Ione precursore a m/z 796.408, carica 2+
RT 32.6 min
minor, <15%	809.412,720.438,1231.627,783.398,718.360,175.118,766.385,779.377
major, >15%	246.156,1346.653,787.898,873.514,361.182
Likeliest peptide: RHHYSKPPLDDAR
Probability: 90%
Monoisotopic mass: 1590.8015 Da; Explained intensity: 85%; Bond coverage: 5 of 12; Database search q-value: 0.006; Protein: Tail-specific protease prc (prc, Q88M55); Residues: 64-76; Protein's organism: Pseudomonas putida; Measured neutral mass: 1590.801 Da
What each peak is: 175.118 -> y1; 246.156 -> y2; 361.182 -> y3; 718.360 -> y12^2; 783.398 -> y7; 787.898 -> p-NH3^2; 809.412 -> b6; 1231.627 -> b10; 1346.653 -> b11

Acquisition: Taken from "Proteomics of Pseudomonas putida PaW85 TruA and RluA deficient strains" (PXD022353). The sample is from Pseudomonas putida KT2440. Cells grown in M9 glucose + casamino acids to mid-log (OD580 ~1.0); whole-cell proteome trypsin digested; label-free LC-MS/MS on Agilent 1200 nanoLC with LTQ Orbitrap XL; MaxQuant/Perseus quantification. The sample: strain: PaW85 (KT2440 isogenic); material: whole cells; genotype: rluA deletion; medium: M9 glucose + casamino acids; time: mid-log phase. For digestion, trypsin was used. Run on LTQ Orbitrap XL.